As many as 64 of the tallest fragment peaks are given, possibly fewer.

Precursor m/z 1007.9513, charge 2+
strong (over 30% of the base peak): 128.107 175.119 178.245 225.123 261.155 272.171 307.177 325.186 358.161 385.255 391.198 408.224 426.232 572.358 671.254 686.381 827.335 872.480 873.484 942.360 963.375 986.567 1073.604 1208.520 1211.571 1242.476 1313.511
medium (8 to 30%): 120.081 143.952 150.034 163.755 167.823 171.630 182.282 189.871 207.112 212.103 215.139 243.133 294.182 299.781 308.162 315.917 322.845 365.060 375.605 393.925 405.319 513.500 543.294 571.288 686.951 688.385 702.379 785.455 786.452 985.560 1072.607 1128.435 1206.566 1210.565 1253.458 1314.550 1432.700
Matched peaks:
  261.155 y2 +NK
  827.335 y7
  942.360 y8 +N(deam)
  1128.435 y9 +W
  1242.476 y10 +N
  1313.511 y11 +A
  212.103 b2 +NP
  325.186 b3 +L
  426.232 b4 +T
  702.379 b6 +YI
  307.177 b3-H2O
  308.162 b3-NH3
  408.224 b4-H2O
  571.288 b5-H2O
  120.081 immonium F
Best candidate: NPLTYIANWN(deam)GSFC(cam)DNK
Probability: 99%
Elemental formula: C89H127N23O29S; Monoisotopic mass: 2013.8891 Da; Precursor mass error: -0.5 ppm; Bonds covered: 9 of 16; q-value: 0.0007; Residues the ladder does not order: N1-P2, Y5-I6, G11-D15, N16-K17

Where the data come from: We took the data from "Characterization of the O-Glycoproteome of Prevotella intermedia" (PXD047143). Sample from Prevotella intermedia ATCC 25611 = DSM 20706. Experimental condition: strain: ATCC 25611. Protein digestion was performed with trypsin. Run on Orbitrap Fusion Lumos.